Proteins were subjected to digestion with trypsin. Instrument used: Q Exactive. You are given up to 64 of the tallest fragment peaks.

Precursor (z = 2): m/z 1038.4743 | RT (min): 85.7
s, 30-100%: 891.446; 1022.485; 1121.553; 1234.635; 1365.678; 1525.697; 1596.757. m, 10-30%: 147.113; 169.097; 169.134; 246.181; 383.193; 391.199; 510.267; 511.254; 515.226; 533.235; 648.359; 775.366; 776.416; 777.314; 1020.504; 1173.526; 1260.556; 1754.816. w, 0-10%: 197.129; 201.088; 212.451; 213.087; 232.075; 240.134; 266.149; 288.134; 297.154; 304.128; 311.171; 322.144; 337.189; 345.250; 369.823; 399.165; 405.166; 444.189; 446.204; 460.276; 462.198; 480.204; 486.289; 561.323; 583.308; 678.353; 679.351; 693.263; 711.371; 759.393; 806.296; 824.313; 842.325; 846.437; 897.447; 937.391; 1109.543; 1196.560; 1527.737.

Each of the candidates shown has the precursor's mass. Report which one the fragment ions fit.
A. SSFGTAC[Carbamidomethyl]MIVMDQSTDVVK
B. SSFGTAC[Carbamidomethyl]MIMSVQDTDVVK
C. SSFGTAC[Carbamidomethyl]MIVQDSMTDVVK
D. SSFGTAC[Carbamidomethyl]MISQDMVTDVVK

It is A, SSFGTAC[Carbamidomethyl]MIVMDQSTDVVK.

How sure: 99%
Matched peaks: y10 = 1121.553, y9 = 1022.485, y11 = 1234.635, y13 = 1525.697, y8 = 891.446, y12 = 1365.678, y14 = 1596.757, y7 = 776.416, y6 = 648.359, b6-18 = 533.235, y16 = 1754.816, y1 = 147.113, y2 = 246.181, b7-18 = 693.263, b9-18 = 937.391, y3 = 345.250, b5-18 = 462.198, y7-17 = 759.393, b8 = 842.325, int(C[Carbamidomethyl]MI) = 405.166, y5 = 561.323, b5 = 480.204, b3-18 = 304.128, b8-18 = 824.313, int(AC[Carbamidomethyl]) = 232.075, y4 = 460.276, b3 = 322.144